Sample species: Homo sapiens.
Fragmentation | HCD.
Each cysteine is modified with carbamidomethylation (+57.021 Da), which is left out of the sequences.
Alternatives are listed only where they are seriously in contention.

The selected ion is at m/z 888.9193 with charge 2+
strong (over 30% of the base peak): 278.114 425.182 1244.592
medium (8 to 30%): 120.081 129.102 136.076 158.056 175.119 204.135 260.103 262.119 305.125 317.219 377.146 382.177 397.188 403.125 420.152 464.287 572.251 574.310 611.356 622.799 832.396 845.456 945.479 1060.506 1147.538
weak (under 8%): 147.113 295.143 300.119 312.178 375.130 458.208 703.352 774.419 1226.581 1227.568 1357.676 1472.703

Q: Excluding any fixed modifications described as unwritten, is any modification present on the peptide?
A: Yes; carbamylation on the N-terminus.

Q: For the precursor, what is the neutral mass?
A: Neutral mass = 2 × (m/z − 1.00728) = 1775.824 Da.

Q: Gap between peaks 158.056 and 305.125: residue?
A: Between the peaks lies a gap of 147.069, matching phenylalanine (F), for which the residue mass is 147.068.

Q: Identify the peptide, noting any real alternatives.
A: (carb)-NFDLPSDIEEYVHR [very strong, 99%]

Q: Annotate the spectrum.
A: y10 at 1244.592, b3 at 420.152, b1 at 158.056, immonium Y at 136.076, y9 at 1147.538, y7 at 945.479, immonium F at 120.081, y10^2+ at 622.799, y1 at 175.119, y6 at 832.396, b2 at 305.125, b3-17 at 403.125, y4 at 574.310, y8 at 1060.506, y5 at 703.352, y11 at 1357.676, int(PSD) at 300.119, y12 at 1472.703, y2 at 312.178, y10-17 at 1227.568, y10-18 at 1226.581

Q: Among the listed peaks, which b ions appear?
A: b1, b2 and b3.

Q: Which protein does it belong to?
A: ATP-dependent RNA helicase DDX3X (DDX3X, O00571), residues 515 to 528 (shared; other genes: 1).

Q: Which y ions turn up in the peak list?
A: y1, y2, y4, y5, y6, y7, y8, y9, y10, y11 and y12.